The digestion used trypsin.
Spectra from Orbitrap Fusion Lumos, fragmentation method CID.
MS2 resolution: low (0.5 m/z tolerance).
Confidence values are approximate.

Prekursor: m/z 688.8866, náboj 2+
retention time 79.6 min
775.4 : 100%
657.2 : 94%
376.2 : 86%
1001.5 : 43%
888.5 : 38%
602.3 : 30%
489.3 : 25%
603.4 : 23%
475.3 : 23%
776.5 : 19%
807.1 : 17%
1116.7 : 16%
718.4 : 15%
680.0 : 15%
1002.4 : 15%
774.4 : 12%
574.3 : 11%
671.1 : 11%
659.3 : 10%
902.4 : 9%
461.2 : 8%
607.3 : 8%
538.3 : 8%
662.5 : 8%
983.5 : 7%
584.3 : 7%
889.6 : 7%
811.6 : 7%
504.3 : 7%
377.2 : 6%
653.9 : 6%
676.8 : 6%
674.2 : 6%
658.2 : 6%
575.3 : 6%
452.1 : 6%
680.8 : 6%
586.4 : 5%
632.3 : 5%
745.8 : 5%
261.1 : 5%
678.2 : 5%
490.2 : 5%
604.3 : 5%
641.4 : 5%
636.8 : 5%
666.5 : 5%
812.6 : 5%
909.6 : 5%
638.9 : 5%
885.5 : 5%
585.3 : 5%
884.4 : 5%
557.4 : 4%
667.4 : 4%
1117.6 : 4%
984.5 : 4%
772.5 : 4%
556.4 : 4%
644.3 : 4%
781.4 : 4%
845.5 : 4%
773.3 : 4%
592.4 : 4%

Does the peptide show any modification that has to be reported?
Yep: oxidation on M2 and a TMT 6/10/11-plex tag on K10.

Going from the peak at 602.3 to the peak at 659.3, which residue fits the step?
The step is 57.0; glycine (G) has residue mass 57.0 and matches it.

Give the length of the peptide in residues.
Number of residues: 10.

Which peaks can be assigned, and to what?
y2 +VK(+229.16) (475.3), y3 +Q (603.4), y4 +D (718.4), y5 +G (775.4), y6 +L (888.5), y8 +DL (1116.7), y9^2+ +M(+15.99) (632.3), b2 +IM(+15.99) (261.1), b4 +DL (489.3), b5 +L (602.3), b6 +G (659.3), b7 +D (774.4), b8 +Q (902.4), y3-17 (586.4), b5-18 (584.3), b6-18 (641.4), b8-18 (884.4), b8-17 (885.5), b9-18 (983.5), a4 (461.2), b3 or y1 (376.2), b9 or y7 (1001.5), precursor-18^2+ (680.0), b4 M+1 (490.2), y3 M+1 (604.3), y5 M+1 (776.5), y6 M+1 (889.6), y8 M+1 (1117.6)

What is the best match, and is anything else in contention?
IM(+15.99)DLLGDQVK(+229.16)
Match probability: 0.99

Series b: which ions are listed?
b2, b4, b5, b6, b7 and b8.

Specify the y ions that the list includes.
y2, y3, y4, y5, y6, y8 and y9.

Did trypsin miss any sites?
None.

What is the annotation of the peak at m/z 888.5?
m/z 888.5 is labelled y6, which refers to the last 6 residues (LGDQVK), charge 1+.